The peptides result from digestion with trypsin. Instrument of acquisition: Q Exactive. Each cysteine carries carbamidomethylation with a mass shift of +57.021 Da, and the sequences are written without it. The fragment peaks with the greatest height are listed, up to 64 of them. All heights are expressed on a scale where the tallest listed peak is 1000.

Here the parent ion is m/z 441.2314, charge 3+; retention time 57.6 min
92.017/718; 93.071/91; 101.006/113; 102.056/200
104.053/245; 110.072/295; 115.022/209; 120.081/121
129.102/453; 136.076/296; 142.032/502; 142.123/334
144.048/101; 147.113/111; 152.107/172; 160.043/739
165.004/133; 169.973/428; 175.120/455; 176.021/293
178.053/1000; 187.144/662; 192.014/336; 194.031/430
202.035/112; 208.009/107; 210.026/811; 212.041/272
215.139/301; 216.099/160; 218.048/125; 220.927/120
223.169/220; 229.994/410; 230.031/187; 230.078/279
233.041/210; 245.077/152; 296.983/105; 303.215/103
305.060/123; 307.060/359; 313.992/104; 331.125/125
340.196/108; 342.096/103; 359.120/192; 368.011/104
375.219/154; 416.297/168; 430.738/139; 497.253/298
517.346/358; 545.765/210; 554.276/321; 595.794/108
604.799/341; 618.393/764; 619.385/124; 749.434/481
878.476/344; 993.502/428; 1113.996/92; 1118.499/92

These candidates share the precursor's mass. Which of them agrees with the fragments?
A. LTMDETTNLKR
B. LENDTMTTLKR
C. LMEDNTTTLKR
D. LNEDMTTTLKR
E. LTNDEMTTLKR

Candidate E, LTNDEMTTLKR. Matching the b and y ions to the spectrum gives 6 for A, 8 for B, 6 for C, 6 for D and 13 for E.

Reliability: 0.99
Peaks accounted for:
  175.12 y1
  303.22 y2
  416.30 y3
  517.35 y4
  618.39 y5
  749.43 y6
  375.22 y6 2+
  878.48 y7
  993.50 y8
  497.25 y8 2+
  554.28 y9 2+
  604.80 y10 2+
  215.14 b2
  430.74 y7-H2O 2+
  545.77 y9-NH3 2+
  595.79 y10-H2O 2+
  187.14 a2
  331.13 int(TND)
  359.12 int(NDE)
  102.06 imm(E)
  104.05 imm(M)